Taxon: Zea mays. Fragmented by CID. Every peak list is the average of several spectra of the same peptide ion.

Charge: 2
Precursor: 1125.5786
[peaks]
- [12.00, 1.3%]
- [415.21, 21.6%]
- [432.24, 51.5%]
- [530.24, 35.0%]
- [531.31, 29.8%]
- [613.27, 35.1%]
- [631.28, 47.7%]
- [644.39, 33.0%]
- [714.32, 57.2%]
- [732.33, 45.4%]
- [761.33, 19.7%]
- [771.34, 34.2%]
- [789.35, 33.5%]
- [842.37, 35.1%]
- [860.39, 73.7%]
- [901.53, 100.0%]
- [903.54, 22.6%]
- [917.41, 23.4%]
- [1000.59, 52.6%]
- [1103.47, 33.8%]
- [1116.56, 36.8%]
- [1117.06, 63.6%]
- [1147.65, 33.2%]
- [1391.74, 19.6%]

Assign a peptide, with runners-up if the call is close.
VDTVDTTGAGDAFVGSLLVN[+0.9840]VAK, 0.99

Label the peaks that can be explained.
415.21 b4; 432.24 y4; 530.24 b5; 531.31 y5; 613.27 b6-H2O; 631.28 b6; 644.39 y6; 714.32 b7-H2O; 732.33 b7; 771.34 b8-H2O; 789.35 b8; 842.37 b9-H2O; 860.39 b9; 901.53 y9; 917.41 b10; 1000.59 y10; 1103.47 b12; 1116.56 precursor-H2O++; 1117.06 precursor-NH3++; 1147.65 y11

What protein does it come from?
Fructokinase-2 (FRK2, Q6XZ78), residues 264 to 286.

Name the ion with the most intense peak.
m/z: 901.53 | Ion: y9 | Description: the last 9 residues (GSLLVNVAK), charge 1+

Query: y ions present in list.
y4, y5, y6, y9, y10 and y11.